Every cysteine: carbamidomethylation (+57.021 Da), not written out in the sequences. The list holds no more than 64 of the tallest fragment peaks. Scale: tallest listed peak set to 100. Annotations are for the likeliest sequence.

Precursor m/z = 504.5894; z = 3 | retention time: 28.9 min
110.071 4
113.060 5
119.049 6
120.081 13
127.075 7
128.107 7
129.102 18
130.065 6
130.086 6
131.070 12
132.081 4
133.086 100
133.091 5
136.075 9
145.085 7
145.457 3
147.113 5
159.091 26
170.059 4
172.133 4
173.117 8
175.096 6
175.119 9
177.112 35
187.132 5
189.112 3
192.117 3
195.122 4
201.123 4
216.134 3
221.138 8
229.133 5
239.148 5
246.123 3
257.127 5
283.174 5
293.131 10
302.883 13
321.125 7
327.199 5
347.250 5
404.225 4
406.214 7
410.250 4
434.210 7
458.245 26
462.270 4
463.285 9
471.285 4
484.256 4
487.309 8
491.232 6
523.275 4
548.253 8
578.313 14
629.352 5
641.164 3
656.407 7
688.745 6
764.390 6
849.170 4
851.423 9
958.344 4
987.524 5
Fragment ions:
- 147.11: y1
- 463.29: y4
- 578.31: y5
- 764.39: y6
- 851.42: y7
- 321.13: b2
- 434.21: b3
- 491.23: b4
- 548.25: b5
- 129.10: y1-H2O
- 130.09: y1-NH3
- 257.13: b2-CH4SO
- 484.26: b5-CH4SO
- 293.13: a2
- 406.21: a3
- 120.08: immonium F
- 159.09: immonium W
Rank 1: (+26)-M(ox)FIGGLSWDTSKK
P(correct): 90%
Mods: an acetaldehyde adduct on the N-terminus and oxidation on M1; Mass error: -1.7 ppm; Share of listed intensity explained: 28%; Cleavages seen: 9 of 12; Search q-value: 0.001; Species: Mus musculus; Neutral mass: 1510.746 Da; Order not shown by the fragments: M1-F2, T10-K12

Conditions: organism=Mus musculus. The sample: treatment: anti-MCCA antibody pull-down. Protease: trypsin. Tandem mass spectra were obtained on Q Exactive by means of HCD fragmentation.